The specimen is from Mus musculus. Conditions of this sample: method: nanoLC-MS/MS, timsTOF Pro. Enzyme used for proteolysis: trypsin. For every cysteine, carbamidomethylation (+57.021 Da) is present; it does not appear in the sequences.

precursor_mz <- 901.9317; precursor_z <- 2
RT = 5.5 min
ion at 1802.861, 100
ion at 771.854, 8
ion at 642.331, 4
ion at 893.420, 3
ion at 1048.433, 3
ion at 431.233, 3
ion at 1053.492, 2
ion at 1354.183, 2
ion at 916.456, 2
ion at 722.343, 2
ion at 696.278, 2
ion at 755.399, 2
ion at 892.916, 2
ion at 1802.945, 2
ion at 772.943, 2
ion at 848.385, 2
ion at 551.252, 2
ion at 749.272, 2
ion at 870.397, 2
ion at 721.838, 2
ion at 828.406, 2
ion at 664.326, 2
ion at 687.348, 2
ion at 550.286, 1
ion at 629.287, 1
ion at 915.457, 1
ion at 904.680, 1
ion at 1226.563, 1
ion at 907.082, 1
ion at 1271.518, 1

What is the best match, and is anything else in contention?
#1 FITSQSSHCLQNQPR (firm)

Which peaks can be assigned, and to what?
prec 1802.861
y13++ 771.854
y5 642.331
prec-NH3++ 893.420
b9 1048.433
b4-H2O 431.233
prec-H2O++ 892.916
b8-H2O 870.397
y14++ 828.406
b6 664.326
y7 915.457
y10 1226.563

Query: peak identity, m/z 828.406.
mz=828.406; ion=y14++; description=the last 14 residues (ITSQSSHCLQNQPR), charge 2+

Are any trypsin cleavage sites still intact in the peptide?
Missed cleavages: none.

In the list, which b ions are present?
b6 and b9.

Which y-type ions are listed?
y5, y7, y10, y13 and y14.